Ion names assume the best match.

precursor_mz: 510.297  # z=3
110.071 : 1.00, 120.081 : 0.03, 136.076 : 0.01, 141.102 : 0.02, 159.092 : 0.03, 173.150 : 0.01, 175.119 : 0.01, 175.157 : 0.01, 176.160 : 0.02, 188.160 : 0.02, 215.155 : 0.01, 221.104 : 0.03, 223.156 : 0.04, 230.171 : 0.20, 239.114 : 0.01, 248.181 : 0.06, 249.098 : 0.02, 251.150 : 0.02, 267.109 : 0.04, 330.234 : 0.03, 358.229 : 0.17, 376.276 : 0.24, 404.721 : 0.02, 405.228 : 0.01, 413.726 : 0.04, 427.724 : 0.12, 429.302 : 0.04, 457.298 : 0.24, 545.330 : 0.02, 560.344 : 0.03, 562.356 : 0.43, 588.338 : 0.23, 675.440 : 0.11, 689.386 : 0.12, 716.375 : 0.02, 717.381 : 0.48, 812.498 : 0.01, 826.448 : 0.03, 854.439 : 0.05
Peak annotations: {"376.28": "y1", "562.36": "y2", "675.44": "y3", "812.50": "y4", "358.23": "b1", "457.30": "b2", "588.34": "b3", "717.38": "b4", "854.44": "b5", "427.72": "b5 2+", "545.33": "y2-NH3", "330.23": "a1", "429.30": "a2", "560.34": "a3", "689.39": "a4", "826.45": "a5", "223.16": "internal HI-CO", "239.11": "internal EH-CO", "249.10": "internal EH-H2O", "251.15": "internal HI", "267.11": "internal EH", "110.07": "imm H", "159.09": "imm W", "230.17": "whole tag"}
Possible peptides:
#1 (+229.16)-QVMEHIWK(+229.16) | 99%
Mods: a TMT 6/10/11-plex tag on the N-terminus and a TMT 6/10/11-plex tag on K8
Chemical formula: C65[13C]8H115N15[15N]2O16S
Intensity explained: 92%
Bond coverage: 7 of 7
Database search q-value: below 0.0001
Protein's organism: Homo sapiens
Neutral mass: 1527.869 Da

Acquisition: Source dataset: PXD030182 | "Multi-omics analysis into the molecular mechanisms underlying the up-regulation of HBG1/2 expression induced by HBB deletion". This sample is of Homo sapiens origin. Experimental condition: strain: HUDEP2; material: cells; mixed conditions: wild type and HBB knockout. Enzyme used for proteolysis: trypsin. The measurements used LTQ Orbitrap as the mass spectrometer and HCD for fragmentation.